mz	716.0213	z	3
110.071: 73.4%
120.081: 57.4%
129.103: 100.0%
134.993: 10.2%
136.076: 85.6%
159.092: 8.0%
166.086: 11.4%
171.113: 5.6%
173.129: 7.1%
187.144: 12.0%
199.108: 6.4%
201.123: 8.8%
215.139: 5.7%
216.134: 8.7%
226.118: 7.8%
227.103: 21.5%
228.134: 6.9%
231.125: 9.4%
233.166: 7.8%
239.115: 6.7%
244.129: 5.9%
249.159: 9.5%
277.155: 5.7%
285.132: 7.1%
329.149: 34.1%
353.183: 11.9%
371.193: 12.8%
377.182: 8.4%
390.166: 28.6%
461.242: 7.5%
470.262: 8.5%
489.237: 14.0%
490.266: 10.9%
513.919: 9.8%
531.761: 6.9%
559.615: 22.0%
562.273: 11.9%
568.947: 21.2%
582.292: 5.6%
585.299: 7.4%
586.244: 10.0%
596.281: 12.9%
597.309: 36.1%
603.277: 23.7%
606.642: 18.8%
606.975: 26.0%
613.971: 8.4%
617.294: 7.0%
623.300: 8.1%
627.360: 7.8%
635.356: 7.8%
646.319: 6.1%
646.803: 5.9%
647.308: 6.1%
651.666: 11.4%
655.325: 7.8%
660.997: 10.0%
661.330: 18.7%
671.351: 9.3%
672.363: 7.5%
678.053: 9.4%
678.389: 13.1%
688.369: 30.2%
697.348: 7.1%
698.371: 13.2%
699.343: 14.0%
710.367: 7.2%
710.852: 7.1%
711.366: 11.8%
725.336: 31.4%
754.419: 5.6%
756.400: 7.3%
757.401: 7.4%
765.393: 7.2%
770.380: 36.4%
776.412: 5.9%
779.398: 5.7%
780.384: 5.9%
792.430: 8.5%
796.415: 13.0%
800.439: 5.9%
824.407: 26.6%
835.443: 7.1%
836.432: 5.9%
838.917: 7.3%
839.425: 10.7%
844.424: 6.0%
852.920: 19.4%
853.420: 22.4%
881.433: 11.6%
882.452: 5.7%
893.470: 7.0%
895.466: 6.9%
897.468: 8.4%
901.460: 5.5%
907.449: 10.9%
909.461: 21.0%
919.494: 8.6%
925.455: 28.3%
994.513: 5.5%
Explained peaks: 166.086 y1 | 329.149 y2 | 711.366 y11^2 | 562.273 b5 | 725.336 b6 | 824.407 b7 | 925.455 b8 | 531.761 b9^2 | 596.281 b10^2 | 646.803 b11^2 | 710.852 b12^2 | 852.920 b14^2 | 909.461 b15^2 | 907.449 b8-H2O | 770.380 b13-H2O^2 | 796.415 a7 | 110.071 immonium H | 120.081 immonium F | 136.076 immonium Y | 647.308 b11^2 isotope | 853.420 b14^2 isotope
Call: RNFGSYVTHETKHFIYF (0.99)
Chemical formula: C102H140N26O26; Share of listed intensity explained: 37%; Cleavages seen: 11 of 16; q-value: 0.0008; Observed mass: 2145.042 Da; Residues whose order the peaks leave open: R1-S5, H13-F14

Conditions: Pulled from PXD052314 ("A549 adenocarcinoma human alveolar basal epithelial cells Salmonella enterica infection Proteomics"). Species in the dataset: Escherichia coli and Homo sapiens. Conditions of this sample: strain: A549; material: cells. Enzyme field: none; sample not digested. MS instrument: Orbitrap Exploris 480 | fragmentation: HCD.